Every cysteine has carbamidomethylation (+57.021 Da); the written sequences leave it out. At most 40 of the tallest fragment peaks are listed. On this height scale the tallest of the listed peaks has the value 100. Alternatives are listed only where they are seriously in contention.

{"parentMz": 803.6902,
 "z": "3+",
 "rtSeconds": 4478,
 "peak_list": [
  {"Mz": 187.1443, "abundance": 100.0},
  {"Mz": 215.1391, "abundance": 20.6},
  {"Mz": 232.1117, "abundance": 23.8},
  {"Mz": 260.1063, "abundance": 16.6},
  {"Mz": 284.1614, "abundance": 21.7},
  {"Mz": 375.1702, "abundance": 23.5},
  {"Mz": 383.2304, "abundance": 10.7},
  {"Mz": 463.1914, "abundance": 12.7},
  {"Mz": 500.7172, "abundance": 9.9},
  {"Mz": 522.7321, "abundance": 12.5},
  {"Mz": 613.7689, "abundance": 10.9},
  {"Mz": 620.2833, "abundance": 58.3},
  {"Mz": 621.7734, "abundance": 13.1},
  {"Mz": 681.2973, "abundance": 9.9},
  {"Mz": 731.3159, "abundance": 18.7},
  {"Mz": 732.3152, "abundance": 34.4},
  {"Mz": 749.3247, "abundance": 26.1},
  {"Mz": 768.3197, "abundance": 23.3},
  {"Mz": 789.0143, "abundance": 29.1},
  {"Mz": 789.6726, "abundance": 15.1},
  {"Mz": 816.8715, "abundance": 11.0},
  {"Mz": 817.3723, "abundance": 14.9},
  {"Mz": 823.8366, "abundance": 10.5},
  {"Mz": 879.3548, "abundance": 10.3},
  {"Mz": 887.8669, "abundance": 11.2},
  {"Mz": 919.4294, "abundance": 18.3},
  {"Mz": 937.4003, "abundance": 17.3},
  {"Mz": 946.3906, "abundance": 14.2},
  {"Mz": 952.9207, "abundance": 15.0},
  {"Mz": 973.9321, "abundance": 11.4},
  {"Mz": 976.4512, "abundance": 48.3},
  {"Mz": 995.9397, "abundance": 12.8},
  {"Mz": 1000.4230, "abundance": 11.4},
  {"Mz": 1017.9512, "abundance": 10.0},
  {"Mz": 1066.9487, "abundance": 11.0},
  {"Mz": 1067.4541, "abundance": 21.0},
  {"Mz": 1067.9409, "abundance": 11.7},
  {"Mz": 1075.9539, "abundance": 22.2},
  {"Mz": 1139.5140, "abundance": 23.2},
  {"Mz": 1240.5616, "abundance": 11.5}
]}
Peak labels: a2 at 187.1443 | b2 at 215.1391 | CV-CO internal at 232.1117 | CV internal at 260.1063 | b3 at 375.1702 | y6 at 620.2833 | y7-H2O at 731.3159 | y20 3+ at 732.3152 | y7 at 749.3247 | y9 at 919.4294 | y10 at 976.4512 | y19 2+ at 1017.9512 | y11 at 1139.5140 | y12 at 1240.5616
What it could be:
#1 TLCVVQEGFPTYGGLEGGAMER with a calcium ion in place of two protons (+37.947 Da) (unlocalised) (confidence 40%)
#2 other (confidence 60%)
Neutral mass: 2408.049 Da

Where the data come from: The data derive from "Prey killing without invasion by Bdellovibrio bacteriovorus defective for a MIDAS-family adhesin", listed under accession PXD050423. Urea denaturation, TCEP reduction, chloroacetamide alkylation, LysC and trypsin digestion, C18 stage-tip desalting; nanoLC (C18, 120 min gradient) on Q Exactive, DDA, HCD. Enzyme used for proteolysis: trypsin. Instrument = Q Exactive; fragmentation = HCD.